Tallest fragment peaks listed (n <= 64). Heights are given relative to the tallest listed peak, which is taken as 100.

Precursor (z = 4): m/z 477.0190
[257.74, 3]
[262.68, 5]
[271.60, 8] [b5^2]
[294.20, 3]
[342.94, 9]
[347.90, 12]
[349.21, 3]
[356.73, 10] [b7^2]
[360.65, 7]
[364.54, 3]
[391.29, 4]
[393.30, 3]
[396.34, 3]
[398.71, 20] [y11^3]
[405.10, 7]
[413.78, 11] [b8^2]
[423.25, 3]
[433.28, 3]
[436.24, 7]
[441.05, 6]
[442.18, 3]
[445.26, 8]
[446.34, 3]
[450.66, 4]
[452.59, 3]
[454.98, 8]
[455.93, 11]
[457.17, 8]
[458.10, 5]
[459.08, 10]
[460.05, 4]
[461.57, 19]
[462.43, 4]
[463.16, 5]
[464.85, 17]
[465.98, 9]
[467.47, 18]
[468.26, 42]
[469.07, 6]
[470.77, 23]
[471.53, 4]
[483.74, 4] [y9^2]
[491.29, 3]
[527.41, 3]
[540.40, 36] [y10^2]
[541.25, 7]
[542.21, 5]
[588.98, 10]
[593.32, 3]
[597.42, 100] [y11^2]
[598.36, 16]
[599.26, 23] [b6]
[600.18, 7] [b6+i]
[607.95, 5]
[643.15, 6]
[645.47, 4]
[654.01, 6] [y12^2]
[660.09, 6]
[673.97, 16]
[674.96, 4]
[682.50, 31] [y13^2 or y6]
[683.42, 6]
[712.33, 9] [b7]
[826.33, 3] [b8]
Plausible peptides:
#1 KPNTTGLNLNAVGVELHK | 99%
Monoisotopic mass: 1904.0480 Da
Precursor error: -0.6 ppm
Explained intensity: 41%
Bond coverage: 5 of 17
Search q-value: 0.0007
From protein: GRase (KP509_22G081700, A0A8T2SA43)
Protein's organism: Ceratopteris richardii
Measured neutral mass: 1904.047 Da
Residues the ladder does not order: K1-T5, N10-K18

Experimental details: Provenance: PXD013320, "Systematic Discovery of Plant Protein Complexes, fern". The sample under study is from Ceratopteris richardii. Recorded for this sample: run type: fraction series; material: frond extract; extract: native extract, size exclusion chromatography. Proteolysis was carried out with trypsin. Spectra were acquired on Orbitrap Fusion. Fragment masses are of low resolution, good to about 0.5 m/z.